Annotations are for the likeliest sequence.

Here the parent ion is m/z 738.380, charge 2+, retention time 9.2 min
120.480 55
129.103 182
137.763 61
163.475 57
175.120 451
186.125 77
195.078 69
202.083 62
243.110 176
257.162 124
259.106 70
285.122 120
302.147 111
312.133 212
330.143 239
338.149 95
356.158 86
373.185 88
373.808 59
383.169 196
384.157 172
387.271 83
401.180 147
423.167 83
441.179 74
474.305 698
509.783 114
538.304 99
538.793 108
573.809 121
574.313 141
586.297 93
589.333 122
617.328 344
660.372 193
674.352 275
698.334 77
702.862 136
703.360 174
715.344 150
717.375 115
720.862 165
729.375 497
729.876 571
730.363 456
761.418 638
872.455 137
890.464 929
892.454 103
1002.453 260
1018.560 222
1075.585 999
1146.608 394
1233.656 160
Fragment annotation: y1 = 175.12, y3 = 387.27, y4 = 474.31, y5 = 589.33, y6 = 660.37, y7 = 761.42, y8 = 890.46, y9 = 1018.56, y9^2 = 509.78, y10 = 1075.59, y11 = 1146.61, y11^2 = 573.81, y12 = 1233.66, y12^2 = 617.33, y13^2 = 674.35, y14^2 = 702.86, b3 = 243.11, b4 = 330.14, b5 = 401.18, b7 = 586.30, b8 = 715.34, b11 = 1002.45, y2-NH3 = 257.16, y8-H2O = 872.46, b4-H2O = 312.13, b5-H2O = 383.17, b5-NH3 = 384.16, b6-NH3 = 441.18, a4 = 302.15, a5 = 373.19, precursor-H2O^2 = 729.38, int GK = 186.13, int NS = 202.08, int GNS = 259.11, y11^2 13C = 574.31, y14^2 13C = 703.36, precursor-H2O^2 13C = 729.88
Proposed peptide: AGNSAGKETADSLVR (almost certain, 99%)
Modifications: none
Intensity explained: 83%
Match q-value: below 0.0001
Protein: Oxidoreductase domain protein (DEACI_0761, A0A8S0WW90)
Observed mass: 1474.745 Da

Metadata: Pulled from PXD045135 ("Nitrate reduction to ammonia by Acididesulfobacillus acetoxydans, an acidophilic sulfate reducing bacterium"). Sampled organism(s): Acididesulfobacillus acetoxydans. Sample details: strain: DSM 29876; material: cells; medium: anoxic basal medium with glycerol and yeast extract; time: mid-exponential phase; treatment: nitrate as electron acceptor (20 mM nitrate). Digestion enzyme: trypsin. MS instrument: Orbitrap Exploris 480 | fragmentation: HCD.